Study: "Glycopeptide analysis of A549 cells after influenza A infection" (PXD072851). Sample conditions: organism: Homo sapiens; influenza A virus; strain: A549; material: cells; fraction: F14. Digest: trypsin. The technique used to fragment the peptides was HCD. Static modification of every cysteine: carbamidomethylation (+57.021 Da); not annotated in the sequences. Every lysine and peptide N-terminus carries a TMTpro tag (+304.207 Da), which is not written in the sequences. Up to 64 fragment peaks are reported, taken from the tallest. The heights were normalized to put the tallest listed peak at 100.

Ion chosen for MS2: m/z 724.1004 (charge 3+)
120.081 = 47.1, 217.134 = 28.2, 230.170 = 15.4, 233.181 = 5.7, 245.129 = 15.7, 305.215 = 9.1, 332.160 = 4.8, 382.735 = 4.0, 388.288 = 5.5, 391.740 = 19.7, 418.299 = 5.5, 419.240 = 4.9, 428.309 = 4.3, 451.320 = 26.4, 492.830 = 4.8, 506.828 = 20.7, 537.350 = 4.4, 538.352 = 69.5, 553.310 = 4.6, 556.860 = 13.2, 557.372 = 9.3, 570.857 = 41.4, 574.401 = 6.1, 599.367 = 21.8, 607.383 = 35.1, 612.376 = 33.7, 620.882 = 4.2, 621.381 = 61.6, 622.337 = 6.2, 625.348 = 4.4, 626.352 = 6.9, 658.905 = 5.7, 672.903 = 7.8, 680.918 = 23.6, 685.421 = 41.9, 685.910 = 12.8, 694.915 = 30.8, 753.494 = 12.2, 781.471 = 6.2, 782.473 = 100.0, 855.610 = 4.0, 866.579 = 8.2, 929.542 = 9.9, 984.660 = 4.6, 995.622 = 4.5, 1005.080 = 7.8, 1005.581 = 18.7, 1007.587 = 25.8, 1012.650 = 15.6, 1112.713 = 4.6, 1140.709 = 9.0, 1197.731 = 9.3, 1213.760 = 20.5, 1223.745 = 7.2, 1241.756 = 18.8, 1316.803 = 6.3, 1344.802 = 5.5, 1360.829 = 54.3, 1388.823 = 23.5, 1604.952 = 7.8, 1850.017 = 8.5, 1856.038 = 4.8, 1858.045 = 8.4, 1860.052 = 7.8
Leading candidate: IRPVIEQTFPFSK (prob. 99%)
Modified residues: only the fixed ones | Bonds covered: 9 of 12 | Protein: NAD(P)H oxidoreductase RTN4IP1, mitochondrial (RTN4IP1, Q8WWV3) | Observed mass: 2169.279 Da | Residues whose order the peaks leave open: P3-E6
Matched peaks: 120.081 is Imm-F; 217.134 is internal FP-CO; 245.129 is internal FP; 305.215 is whole tag; 332.160 is internal PFS; 382.735 is y4-H2O 2+; 391.740 is y4 2+; 418.299 is b1; 451.320 is y1; 506.828 is b6 2+; 538.352 is y2; 557.372 is b2-NH3; 570.857 is b7 2+; 574.401 is b2; 612.376 is b8-H2O 2+; 621.381 is b8 2+; 685.421 is y3; 685.910 is b9-H2O 2+; 694.915 is b9 2+; 753.494 is b4-NH3; 782.473 is y4; 866.579 is b5-NH3; 929.542 is y5; 984.660 is a6; 995.622 is b6-NH3; 1012.650 is b6; 1112.713 is a7; 1140.709 is b7; 1213.760 is a8; 1223.745 is b8-H2O; 1241.756 is b8; 1360.829 is a9; 1388.823 is b9